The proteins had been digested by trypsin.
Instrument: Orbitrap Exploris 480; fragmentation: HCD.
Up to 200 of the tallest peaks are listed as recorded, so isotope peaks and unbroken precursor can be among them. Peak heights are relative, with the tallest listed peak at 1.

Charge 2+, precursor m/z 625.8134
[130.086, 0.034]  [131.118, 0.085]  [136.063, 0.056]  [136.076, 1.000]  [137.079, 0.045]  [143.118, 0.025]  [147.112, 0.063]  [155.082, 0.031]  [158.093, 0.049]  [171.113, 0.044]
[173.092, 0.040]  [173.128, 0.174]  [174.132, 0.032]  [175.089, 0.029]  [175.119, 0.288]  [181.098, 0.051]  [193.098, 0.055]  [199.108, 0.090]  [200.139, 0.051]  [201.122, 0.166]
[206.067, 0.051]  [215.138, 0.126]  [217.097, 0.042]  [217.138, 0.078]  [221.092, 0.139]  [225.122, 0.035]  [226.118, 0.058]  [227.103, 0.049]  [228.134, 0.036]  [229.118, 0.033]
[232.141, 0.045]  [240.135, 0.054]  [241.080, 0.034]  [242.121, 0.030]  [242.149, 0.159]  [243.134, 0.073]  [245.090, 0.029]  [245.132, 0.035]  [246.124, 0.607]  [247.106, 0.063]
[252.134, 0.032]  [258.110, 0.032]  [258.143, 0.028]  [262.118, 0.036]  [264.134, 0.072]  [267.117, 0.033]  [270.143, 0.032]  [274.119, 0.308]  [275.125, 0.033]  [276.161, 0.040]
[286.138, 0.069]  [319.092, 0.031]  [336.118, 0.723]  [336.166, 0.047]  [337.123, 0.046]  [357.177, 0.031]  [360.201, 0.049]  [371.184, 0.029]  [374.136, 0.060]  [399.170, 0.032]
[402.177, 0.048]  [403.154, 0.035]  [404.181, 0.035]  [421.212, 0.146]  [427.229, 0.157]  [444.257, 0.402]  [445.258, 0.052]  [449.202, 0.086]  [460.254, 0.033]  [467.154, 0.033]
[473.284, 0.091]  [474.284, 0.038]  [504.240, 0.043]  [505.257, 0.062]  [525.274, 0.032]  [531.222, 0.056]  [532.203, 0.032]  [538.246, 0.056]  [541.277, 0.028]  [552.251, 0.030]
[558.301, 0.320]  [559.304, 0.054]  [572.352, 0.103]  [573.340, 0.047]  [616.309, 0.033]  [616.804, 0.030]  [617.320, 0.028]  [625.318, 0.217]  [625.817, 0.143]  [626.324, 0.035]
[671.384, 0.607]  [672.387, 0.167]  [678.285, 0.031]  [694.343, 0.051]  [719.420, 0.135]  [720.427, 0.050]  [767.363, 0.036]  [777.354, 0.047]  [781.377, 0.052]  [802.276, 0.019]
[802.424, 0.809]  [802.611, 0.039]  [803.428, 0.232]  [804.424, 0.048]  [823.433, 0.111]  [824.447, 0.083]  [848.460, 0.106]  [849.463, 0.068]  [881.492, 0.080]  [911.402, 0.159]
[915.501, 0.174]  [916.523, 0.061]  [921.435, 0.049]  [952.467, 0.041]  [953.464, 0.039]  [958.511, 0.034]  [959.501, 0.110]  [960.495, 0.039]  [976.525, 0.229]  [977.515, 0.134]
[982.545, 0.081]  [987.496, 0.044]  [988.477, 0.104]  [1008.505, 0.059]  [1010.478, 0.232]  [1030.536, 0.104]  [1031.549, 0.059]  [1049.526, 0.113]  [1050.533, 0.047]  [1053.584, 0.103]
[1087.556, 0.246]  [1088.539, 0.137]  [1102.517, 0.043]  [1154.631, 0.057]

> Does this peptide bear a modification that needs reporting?
No reportable modification.

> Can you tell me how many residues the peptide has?
Peptide length = 11 residues.

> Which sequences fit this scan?
#1 YGDIMLNPATR [very strong, 99%]

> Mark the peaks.
175.119: y1, 444.257: y4, 558.301: y5, 671.384: y6, 802.424: y7, 915.501: y8, 1030.536: y9, 1087.556: y10, 221.092: b2, 336.118: b3, 449.202: b4, 158.093: y1-NH3, 427.229: y4-NH3, 541.277: y5-NH3, 193.098: a2, 625.817: parent++, 155.082: int(AT-H2O), 173.092: int(AT), 200.139: int(LN-CO), 201.122: int(DI-CO), 217.138: int(IM-CO), 228.134: int(LN), 229.118: int(DI), 245.132: int(IM), 252.134: int(PAT-H2O), 270.143: int(PAT), 286.138: int(GDI), 136.076: Y immonium, 137.079: Y immonium 13C, 337.123: b3 13C, 445.258: y4 13C, 559.304: y5 13C, 626.324: parent++ 13C, 672.387: y6 13C, 803.428: y7 13C, 804.424: y7 13C2